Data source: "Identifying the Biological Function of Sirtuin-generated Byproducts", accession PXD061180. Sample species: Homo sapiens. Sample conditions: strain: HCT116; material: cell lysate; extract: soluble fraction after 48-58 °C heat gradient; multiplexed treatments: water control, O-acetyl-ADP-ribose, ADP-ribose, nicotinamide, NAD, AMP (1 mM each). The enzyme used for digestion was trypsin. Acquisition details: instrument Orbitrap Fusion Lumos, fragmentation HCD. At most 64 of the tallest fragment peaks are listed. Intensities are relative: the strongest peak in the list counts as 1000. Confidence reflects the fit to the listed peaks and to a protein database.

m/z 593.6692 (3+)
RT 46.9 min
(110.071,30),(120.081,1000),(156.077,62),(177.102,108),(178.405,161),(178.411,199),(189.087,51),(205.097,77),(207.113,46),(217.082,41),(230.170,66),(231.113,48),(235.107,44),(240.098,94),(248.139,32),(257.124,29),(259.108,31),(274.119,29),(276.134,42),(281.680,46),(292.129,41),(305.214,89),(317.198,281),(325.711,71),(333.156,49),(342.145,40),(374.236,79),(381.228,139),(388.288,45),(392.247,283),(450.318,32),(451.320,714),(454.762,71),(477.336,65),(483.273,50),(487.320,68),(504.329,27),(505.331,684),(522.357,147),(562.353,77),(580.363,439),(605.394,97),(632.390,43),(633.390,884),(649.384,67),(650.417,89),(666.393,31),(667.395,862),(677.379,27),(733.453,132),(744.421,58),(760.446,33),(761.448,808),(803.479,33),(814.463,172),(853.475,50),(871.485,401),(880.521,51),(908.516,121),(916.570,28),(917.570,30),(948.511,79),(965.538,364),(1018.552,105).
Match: [+304.2071]-SLQQFGFSEK[+304.2071] (confidence 99%)
Modified residues: a TMTpro tag on the N-terminus and a TMTpro tag on K10
Precursor error: -0.1 ppm
Share of listed intensity explained: 81%
Protein's organism: Homo sapiens
Measured neutral mass: 1777.986 Da
Order not shown by the fragments: none
Assignments:
120.081: immonium F
177.102: int FG-28
189.087: int SE-28
205.097: int FG
207.113: int FS-28
217.082: int SE
235.107: int FS
248.139: int QF-28
257.124: int QQ
274.119: int GFS-18
276.134: int QF
281.680: y2-18^2+
292.129: int GFS
305.214: intact tag
333.156: int QFG
392.247: b1
451.320: y1
477.336: a2
487.320: b2-18
505.331: b2
562.353: y2-18
580.363: y2
605.394: a3
633.390: b3
649.384: y3-18
667.395: y3
733.453: a4
744.421: b4-17
761.448: b4
814.463: y4
853.475: y5-18
871.485: y5
880.521: a5
908.516: b5
948.511: b6-17
965.538: b6
1018.552: y6